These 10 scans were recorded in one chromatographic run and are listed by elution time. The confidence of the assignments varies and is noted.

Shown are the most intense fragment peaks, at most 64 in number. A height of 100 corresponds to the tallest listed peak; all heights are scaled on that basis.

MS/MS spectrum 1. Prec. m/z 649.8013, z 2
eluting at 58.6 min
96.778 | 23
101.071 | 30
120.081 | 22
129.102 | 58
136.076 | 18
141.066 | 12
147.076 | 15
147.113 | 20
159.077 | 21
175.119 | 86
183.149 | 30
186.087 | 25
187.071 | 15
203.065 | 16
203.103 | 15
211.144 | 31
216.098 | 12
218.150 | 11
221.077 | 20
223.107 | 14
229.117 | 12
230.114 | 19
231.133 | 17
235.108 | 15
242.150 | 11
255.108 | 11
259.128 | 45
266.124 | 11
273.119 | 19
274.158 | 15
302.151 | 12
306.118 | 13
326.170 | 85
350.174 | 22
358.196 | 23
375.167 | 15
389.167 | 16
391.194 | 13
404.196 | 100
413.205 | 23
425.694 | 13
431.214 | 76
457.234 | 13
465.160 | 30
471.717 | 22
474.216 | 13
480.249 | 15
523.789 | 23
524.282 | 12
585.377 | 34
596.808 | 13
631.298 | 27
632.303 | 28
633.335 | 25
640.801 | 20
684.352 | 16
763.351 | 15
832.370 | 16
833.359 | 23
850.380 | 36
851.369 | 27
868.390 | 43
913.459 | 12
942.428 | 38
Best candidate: QHTAQGSASPLDS (0.70)
Neutral mass: 1297.588 Da
Fragment annotation: a1 = 101.071; y2-H2O = 203.065; int GSA = 216.098; y2 = 221.077; int QGS-H2O = 255.108; b2 = 266.124; int QGS = 273.119; int PLD = 326.170; y4-H2O = 413.205; b9-H2O²⁺ = 425.694; y4 = 431.214; b10-H2O²⁺ = 474.216; precursor-H2O²⁺ = 640.801; b8-H2O = 763.351; b9-H2O = 850.380; b9-NH3 = 851.369; b9 = 868.390

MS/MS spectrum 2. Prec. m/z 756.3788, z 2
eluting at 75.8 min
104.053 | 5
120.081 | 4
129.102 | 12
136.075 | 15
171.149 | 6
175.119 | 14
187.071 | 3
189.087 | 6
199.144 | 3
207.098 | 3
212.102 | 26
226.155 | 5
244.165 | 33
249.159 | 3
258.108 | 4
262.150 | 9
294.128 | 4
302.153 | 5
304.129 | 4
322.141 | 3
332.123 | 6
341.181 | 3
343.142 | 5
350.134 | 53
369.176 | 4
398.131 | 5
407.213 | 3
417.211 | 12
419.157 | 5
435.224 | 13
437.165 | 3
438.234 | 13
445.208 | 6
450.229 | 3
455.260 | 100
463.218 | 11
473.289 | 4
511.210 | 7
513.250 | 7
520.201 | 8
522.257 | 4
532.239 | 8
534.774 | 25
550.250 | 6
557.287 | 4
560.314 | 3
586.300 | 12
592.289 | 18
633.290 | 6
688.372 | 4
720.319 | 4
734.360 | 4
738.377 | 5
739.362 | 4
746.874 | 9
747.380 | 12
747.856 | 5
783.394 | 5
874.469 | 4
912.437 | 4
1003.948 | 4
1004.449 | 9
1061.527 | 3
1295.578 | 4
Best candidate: VVEDREGYISTSR with an M+1 precursor (0.99)
Modified residues: none
Cleavages seen: 8 of 12
Neutral mass: 1510.743 Da (M+1 peak)
Residues the ladder does not order: G7-I9, S10-T11
Fragment annotation: imm. Y = 136.075; a2 = 171.149; y1 = 175.119; b2 = 199.144; y2 = 262.150; int EGY-H2O = 332.123; int EGY = 350.134; y4 = 450.229; int EGYI = 463.218; b9-H2O²⁺ = 522.257; y9²⁺ = 534.774; y10²⁺ = 592.289; precursor-H2O²⁺ = 746.874; precursor-H2O²⁺+i = 747.380; y7 = 783.394; y8 = 912.437; b9 = 1061.527; y11-NH3 = 1295.578

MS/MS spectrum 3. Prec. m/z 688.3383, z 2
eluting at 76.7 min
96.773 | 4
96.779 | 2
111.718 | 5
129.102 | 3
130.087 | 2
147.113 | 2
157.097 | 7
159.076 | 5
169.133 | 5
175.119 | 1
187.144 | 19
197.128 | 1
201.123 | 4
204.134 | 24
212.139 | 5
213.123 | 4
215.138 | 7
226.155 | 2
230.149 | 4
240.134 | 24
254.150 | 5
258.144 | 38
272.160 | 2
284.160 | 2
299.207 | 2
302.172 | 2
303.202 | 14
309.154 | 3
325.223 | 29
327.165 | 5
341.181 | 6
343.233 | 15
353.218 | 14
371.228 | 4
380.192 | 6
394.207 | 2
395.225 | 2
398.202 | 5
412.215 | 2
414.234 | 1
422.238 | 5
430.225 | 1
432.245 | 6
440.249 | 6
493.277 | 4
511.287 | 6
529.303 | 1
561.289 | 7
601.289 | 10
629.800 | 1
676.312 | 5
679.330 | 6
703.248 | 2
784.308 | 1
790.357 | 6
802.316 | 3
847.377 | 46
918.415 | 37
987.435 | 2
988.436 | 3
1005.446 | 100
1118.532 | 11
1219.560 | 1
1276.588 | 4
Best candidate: VGTISAGNDEEVGK (0.99)
Modified residues: none
Error: -0.5 ppm
Cleavages seen: 13 of 13
Neutral mass: 1374.662 Da
Specificity: one end was not made by the enzyme
Residues the ladder does not order: none
Fragment annotation: a2 = 129.102; y1-NH3 = 130.087; y1 = 147.113; b2 = 157.097; int GT = 159.076; int TI-CO = 187.144; int TI-H2O = 197.128; int IS = 201.123; y2 = 204.134; int TI = 215.138; a3 = 230.149; b3-H2O = 240.134; int GTI-H2O = 254.150; b3 = 258.144; int GTI = 272.160; int TIS-H2O = 284.160; int TIS = 302.172; y3 = 303.202; a4 = 343.233; b4-H2O = 353.218; b4 = 371.228; y4-H2O = 414.234; y4 = 432.245; b5-H2O = 440.249; b6-H2O = 511.287; y5 = 561.289; y12-H2O²⁺ = 601.289; y13-H2O²⁺ = 629.800; y6 = 676.312; precursor-H2O²⁺ = 679.330; y7 = 790.357; y8 = 847.377; y9 = 918.415; y10-H2O = 987.435; y10 = 1005.446; y11 = 1118.532; y13 = 1276.588

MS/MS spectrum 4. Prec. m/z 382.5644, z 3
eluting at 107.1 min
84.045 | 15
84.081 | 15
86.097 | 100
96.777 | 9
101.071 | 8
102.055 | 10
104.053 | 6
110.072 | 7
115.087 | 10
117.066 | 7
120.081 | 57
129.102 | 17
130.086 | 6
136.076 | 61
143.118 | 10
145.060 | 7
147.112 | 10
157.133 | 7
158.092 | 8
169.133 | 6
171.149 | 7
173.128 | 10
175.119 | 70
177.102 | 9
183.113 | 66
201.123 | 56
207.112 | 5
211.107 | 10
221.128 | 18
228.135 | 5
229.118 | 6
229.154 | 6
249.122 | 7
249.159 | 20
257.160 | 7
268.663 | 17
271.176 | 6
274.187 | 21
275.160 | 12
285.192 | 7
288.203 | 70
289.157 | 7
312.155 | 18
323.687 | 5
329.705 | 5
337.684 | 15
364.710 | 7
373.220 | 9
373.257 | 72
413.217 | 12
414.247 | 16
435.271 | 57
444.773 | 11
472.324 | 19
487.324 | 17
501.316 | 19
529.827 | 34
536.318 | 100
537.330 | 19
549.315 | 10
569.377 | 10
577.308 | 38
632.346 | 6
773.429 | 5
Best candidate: SGIRYPVVVR (0.99)
Modified residues: none
Error: -0.3 ppm
Cleavages seen: 9 of 9
Neutral mass: 1144.671 Da
Specificity: one end was not made by the enzyme
Residues the ladder does not order: none
Fragment annotation: imm. L/I = 86.097; a2 = 117.066; imm. Y = 136.076; b2 = 145.060; y1-NH3 = 158.092; y1 = 175.119; y2-NH3 = 257.160; y2 = 274.187; y5²⁺ = 285.192; b5²⁺ = 289.157; b6²⁺ = 337.684; y3 = 373.257; b4 = 414.247; y7²⁺ = 444.773; y4 = 472.324; y8²⁺ = 501.316; y9²⁺ = 529.827; a5 = 549.315; y5 = 569.377; b5 = 577.308; b7 = 773.429

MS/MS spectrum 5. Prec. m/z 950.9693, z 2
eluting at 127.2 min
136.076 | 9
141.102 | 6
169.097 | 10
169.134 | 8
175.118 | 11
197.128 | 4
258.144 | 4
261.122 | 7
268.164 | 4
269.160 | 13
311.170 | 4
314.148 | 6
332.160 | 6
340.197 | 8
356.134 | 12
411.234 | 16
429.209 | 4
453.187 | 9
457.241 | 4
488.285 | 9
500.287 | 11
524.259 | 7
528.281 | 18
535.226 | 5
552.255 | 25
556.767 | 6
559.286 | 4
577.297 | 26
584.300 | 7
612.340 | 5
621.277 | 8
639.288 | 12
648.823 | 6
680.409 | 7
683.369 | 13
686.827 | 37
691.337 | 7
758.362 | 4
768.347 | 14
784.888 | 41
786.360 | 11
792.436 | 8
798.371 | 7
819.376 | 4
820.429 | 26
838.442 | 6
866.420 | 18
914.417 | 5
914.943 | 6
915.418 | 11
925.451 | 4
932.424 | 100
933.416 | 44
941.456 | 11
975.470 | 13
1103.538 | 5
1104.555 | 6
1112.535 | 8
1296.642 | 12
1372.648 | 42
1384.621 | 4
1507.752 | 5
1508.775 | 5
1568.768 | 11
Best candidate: APYPVPYHGVSEEDALR with an M+1 precursor (0.99)
Modified residues: none
Cleavages seen: 9 of 16
Neutral mass: 1899.924 Da (M+1 peak)
Residues the ladder does not order: P6-Y7, G9-V10, S11-L16
Fragment annotation: imm. Y = 136.076; a2 = 141.102; b2 = 169.097; y1 = 175.118; b3-H2O = 314.148; b3 = 332.160; b4 = 429.209; y4-NH3 = 457.241; a5 = 500.287; b5 = 528.281; y10²⁺ = 556.767; y12²⁺ = 686.827; y14²⁺ = 784.888; y7 = 819.376; y15²⁺ = 866.420; y16²⁺ = 914.943; b8 = 925.451; precursor-H2O²⁺ = 941.456; y9 = 975.470; y10 = 1112.535; y12 = 1372.648; y14 = 1568.768

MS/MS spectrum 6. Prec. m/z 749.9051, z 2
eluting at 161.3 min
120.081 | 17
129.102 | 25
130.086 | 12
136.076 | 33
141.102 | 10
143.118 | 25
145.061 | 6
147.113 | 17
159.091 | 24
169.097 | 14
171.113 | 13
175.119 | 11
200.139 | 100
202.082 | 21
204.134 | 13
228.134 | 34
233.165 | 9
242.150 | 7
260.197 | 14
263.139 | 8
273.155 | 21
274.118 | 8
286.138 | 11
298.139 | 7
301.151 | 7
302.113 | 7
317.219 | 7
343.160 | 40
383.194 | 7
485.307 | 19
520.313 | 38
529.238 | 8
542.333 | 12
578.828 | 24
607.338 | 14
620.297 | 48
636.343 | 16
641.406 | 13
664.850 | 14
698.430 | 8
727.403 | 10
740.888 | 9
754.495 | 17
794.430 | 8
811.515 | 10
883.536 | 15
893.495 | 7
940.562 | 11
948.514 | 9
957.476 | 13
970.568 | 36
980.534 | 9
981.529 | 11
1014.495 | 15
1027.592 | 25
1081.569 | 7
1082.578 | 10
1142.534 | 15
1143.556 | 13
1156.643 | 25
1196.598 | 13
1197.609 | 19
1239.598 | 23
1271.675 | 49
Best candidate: (cam)-GLDWSELRPQLK (0.70)
Neutral mass: 1497.796 Da
Fragment annotation: y1-H2O = 129.102; y1-NH3 = 130.086; y1 = 147.113; imm. W = 159.091; a2 = 200.139; b2 = 228.134; int QL = 242.150; y2 = 260.197; int WS = 274.118; int DW = 302.113; b3 = 343.160; y4 = 485.307; b4 = 529.238; y9²⁺ = 578.828; b10²⁺ = 620.297; y10²⁺ = 636.343; y5 = 641.406; precursor-H2O²⁺ = 740.888; y6 = 754.495; y7 = 883.536; y8 = 970.568; b8 = 1014.495; y9 = 1156.643; b10 = 1239.598; y10 = 1271.675

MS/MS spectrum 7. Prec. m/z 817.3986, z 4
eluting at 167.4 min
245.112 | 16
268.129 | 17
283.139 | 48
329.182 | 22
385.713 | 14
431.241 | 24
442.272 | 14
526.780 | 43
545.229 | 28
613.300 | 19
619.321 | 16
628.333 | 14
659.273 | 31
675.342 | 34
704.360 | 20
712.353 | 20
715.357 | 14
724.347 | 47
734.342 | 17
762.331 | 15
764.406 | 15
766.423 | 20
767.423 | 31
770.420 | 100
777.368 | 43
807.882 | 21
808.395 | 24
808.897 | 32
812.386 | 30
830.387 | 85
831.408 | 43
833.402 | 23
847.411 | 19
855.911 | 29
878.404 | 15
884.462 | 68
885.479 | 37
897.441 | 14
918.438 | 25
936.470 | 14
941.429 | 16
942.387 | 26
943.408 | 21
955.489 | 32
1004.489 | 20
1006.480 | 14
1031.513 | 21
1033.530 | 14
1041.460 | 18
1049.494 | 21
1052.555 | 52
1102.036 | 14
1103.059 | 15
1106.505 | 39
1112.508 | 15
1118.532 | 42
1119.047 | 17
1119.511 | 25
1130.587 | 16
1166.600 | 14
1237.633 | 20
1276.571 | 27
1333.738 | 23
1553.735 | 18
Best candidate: AKEIADSDPGKYFMPGQFDNPANPEIHFK with an M+3 precursor (0.90)
Modified residues: none
Cleavages seen: 13 of 28
Neutral mass: 3265.565 Da (M+3 peak)
Residues the ladder does not order: A1-E3, A5-D6, P9-M14, P15-Q17, F18-D19, P24-I26, H27-K29
Fragment annotation: int PGQ = 283.139; b3 = 329.182; y6²⁺ = 385.713; y3 = 431.241; b4 = 442.272; y9²⁺ = 526.780; b6 = 628.333; b7 = 715.357; int PGKYFM = 724.347; y6 = 770.420; b14²⁺ = 777.368; precursor-NH3⁴⁺ = 812.386; b8 = 830.387; y15-NH3²⁺ = 847.411; y15²⁺ = 855.911; y7 = 884.462; b17²⁺ = 918.438; y25³⁺ = 941.429; y8 = 955.489; b19²⁺ = 1049.494; y9 = 1052.555; b20²⁺ = 1106.505; y10 = 1166.600; b14 = 1553.735

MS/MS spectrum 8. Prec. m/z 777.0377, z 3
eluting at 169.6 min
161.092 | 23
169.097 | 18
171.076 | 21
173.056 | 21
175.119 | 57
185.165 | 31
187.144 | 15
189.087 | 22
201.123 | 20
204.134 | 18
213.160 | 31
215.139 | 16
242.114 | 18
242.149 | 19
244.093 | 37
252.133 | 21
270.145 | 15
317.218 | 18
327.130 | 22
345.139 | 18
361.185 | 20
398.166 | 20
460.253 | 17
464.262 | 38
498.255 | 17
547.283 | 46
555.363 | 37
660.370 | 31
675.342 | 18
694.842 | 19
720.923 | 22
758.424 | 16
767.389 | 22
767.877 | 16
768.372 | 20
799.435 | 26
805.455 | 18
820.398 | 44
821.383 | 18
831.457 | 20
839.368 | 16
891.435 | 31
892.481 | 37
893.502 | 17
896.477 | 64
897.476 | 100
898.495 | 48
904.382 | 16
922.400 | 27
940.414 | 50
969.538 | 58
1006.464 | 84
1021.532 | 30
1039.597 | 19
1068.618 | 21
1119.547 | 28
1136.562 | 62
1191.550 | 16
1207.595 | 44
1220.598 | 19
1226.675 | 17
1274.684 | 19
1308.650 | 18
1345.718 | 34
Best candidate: LHEDWGTTPATIDAC(cam)LSVADR with an M+1 precursor (0.99)
Modified residues: carbamidomethylation on C15
Cleavages seen: 12 of 20
Neutral mass: 2328.091 Da (M+1 peak)
Residues the ladder does not order: L1-T7, P9-A10, A19-D20
Fragment annotation: y1 = 175.119; int TPA-H2O = 252.133; int TPA = 270.145; y3 = 361.185; y4 = 460.253; int PATID = 498.255; y5 = 547.283; y6 = 660.370; y13²⁺ = 694.842; y7 = 820.398; b7 = 839.368; y8 = 891.435; b8-H2O = 922.400; b8 = 940.414; y9 = 1006.464; y10 = 1119.547; b11-H2O = 1191.550; y11 = 1220.598

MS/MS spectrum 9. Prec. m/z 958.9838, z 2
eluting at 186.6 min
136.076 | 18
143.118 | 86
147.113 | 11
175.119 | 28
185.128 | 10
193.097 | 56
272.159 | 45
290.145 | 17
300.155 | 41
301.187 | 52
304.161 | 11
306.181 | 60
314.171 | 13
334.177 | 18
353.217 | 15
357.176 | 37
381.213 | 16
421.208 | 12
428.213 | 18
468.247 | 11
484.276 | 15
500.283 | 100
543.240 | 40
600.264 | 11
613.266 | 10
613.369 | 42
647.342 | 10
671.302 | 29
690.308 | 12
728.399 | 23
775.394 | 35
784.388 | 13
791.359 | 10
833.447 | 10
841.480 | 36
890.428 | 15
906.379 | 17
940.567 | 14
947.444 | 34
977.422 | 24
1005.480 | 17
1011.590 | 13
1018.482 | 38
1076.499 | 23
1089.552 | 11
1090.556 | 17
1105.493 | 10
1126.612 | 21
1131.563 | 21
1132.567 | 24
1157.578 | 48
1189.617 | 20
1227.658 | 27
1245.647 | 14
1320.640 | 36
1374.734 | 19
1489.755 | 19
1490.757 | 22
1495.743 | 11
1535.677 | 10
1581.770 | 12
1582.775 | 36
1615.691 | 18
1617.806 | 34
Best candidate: (cam)-IEGADFTDAVLDLPQQK (0.65); alternatively IE(cam)GADFTDAVLDLPQQK (0.10)
Neutral mass: 1915.953 Da
Fragment annotation for the first candidate: a1 = 143.118; y1 = 147.113; a2 = 272.159; b2 = 300.155; b3 = 357.176; b4 = 428.213; y4 = 500.283; b5 = 543.240; y5 = 613.369; b6 = 690.308; y6 = 728.399; b7 = 791.359; y7 = 841.480; b8 = 906.379; b9 = 977.422; y9 = 1011.590; b10 = 1076.499; y10 = 1126.612; y11 = 1227.658; y12 = 1374.734; y13 = 1489.755; y13+i = 1490.757; y15 = 1617.806

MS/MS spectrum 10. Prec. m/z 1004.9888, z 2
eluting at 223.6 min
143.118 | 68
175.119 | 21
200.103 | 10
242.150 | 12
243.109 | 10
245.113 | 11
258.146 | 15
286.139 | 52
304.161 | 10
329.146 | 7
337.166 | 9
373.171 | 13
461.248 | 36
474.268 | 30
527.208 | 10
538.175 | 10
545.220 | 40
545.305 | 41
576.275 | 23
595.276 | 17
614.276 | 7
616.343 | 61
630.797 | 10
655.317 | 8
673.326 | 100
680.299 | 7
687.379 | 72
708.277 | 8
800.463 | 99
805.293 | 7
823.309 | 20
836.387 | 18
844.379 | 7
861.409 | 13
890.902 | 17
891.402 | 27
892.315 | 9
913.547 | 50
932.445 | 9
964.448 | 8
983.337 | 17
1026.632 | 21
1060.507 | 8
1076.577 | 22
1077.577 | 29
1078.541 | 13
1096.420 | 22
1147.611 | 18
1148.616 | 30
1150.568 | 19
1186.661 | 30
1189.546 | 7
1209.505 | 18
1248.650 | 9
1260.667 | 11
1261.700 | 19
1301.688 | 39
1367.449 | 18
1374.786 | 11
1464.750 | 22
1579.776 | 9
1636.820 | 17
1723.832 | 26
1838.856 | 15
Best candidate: (cam)-LDSGDYDC(cam)LILAAAGLER (0.80)
Neutral mass: 2007.963 Da
Fragment annotation: a1 = 143.118; y1 = 175.119; int AAG = 200.103; int AGL = 242.150; a2 = 258.146; b2 = 286.139; y2 = 304.161; b3 = 373.171; y4 = 474.268; b5-H2O = 527.208; b5 = 545.220; y5 = 545.305; y6 = 616.343; y7 = 687.379; b6 = 708.277; y8 = 800.463; b7-H2O = 805.293; b7 = 823.309; y9 = 913.547; b8 = 983.337; y10 = 1026.632; b9 = 1096.420; y11 = 1186.661; b10 = 1209.505; y12 = 1301.688; y13 = 1464.750; y14 = 1579.776; y16 = 1723.832; y17 = 1838.856

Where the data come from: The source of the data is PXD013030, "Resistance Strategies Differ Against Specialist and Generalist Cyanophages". Recorded for this sample: organism: Synechococcus; treatment: cyanophage infection. Proteins were digested with trypsin. Fragment spectra were generated by HCD and measured on Q Exactive.